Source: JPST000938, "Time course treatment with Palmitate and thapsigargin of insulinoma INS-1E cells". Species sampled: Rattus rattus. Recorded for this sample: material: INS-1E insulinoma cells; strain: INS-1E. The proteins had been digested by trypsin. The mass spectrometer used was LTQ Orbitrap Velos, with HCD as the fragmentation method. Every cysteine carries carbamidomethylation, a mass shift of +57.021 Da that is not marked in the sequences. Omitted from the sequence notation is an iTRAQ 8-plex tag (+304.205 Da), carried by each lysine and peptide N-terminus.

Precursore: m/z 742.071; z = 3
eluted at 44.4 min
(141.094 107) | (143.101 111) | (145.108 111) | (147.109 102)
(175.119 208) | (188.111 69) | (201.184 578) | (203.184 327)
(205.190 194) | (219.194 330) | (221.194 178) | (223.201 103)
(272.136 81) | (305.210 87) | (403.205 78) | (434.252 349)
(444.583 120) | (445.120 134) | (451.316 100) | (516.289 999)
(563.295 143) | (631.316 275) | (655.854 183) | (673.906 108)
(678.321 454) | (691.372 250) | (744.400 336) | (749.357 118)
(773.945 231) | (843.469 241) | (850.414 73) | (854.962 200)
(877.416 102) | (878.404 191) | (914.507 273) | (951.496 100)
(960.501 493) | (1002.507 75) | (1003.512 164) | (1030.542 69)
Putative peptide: EEDAEKAVIDLNNR [99%]
Modifications: only the fixed ones | Formula: C80[13C]14H158N26[15N]2O33 | Matched intensity: 58% | Backbone bonds with an ion: 12 of 13 | Protein match: U2 small nuclear RNA auxiliary factor 1 (U2af1, A0A8I5ZV21) | Location: 121-134 | Observed mass: 2223.191 Da
What each peak is: 175.119 (y1 +R) | 403.205 (y3 +NN) | 516.289 (y4 +L) | 631.316 (y5 +D) | 744.400 (y6 +I) | 843.469 (y7 +V) | 914.507 (y8 +A) | 673.906 (y9^2 +K) | 773.945 (y11^2 +AE) | 434.252 (b1 +E) | 563.295 (b2 +E) | 678.321 (b3 +D) | 749.357 (b4 +A) | 878.404 (b5 +E) | 655.854 (b6^2 +K) | 691.372 (b7^2 +A) | 854.962 (b10^2 +VID) | 272.136 (y2-NH3) | 850.414 (a5) | 305.210 (cleaved tag)